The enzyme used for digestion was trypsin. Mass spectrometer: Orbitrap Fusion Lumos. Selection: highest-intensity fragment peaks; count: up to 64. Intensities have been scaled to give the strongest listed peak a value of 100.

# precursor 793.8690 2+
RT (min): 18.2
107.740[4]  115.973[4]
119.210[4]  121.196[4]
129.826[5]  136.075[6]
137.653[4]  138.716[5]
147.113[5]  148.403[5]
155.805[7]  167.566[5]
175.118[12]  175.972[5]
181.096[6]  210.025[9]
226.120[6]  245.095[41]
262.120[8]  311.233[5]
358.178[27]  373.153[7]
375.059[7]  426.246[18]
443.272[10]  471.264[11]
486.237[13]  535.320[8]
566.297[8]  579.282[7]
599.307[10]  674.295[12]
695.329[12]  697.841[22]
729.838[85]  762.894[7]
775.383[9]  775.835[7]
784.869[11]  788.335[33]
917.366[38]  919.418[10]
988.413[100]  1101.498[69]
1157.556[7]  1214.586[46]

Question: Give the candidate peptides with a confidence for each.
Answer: GAPM(+15.99)LLAENC(+58.01)SPGPR
ID confidence: almost certain
Also possible: none in contention

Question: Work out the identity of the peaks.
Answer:
175.118  y1
226.120  b3
245.095  int(PM(+15.99))
358.178  int(PM(+15.99)L)
373.153  b4
426.246  y4
471.264  int(PM(+15.99)LL)
486.237  b5
535.320  b6-CH4SO
674.295  y6
697.841  y13-CH4SO²⁺
729.838  y13²⁺
784.869  prec-H2O²⁺
788.335  y7
988.413  y9
1101.498  y10
1214.586  y11

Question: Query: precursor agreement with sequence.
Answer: The deviation from the calculated m/z of 793.8687 is +0.4 ppm.

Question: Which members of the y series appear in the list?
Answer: y1, y4, y6, y7, y9, y10, y11 and y13.